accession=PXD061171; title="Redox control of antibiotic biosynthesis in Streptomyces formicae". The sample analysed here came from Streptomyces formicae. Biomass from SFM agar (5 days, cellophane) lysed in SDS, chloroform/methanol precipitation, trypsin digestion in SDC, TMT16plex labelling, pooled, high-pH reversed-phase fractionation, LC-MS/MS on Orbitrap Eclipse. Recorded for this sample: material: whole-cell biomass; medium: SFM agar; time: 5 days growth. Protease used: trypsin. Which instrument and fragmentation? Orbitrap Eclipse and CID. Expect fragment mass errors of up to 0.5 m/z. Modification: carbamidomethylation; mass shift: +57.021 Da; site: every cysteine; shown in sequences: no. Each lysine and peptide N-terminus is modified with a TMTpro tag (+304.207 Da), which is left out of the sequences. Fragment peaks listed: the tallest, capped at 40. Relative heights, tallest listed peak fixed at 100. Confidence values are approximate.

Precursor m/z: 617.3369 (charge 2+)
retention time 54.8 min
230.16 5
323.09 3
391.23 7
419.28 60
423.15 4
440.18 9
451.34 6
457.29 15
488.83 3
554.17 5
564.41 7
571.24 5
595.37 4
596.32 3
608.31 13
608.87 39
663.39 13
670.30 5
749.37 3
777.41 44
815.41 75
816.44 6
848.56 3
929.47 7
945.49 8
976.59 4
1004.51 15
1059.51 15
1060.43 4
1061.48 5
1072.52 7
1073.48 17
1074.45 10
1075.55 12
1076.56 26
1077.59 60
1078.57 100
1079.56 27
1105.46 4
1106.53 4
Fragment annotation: y4 457.29; y5 +N 571.24; y7 +PF 815.41; b1 +N 419.28; b3 +PF 663.39; b4 +N 777.41; b6 +PA 945.49; b7 +N 1059.51; y4-NH3 440.18; y5-NH3 554.17; a1 391.23; a4 749.37; precursor-H2O++ 608.31; y7 iso1 816.44; b7 iso1 1060.43
Proposed peptide: NPFNPANR, 0.99
PTMs: only the fixed ones
Calculated monoisotopic mass: 1232.6587 Da
Precursor error: +0.5 ppm
Intensity explained: 43%
Taxon: Streptomyces formicae
Observed mass: 1232.659 Da
Residues whose order the peaks leave open: P2-F3, P5-A6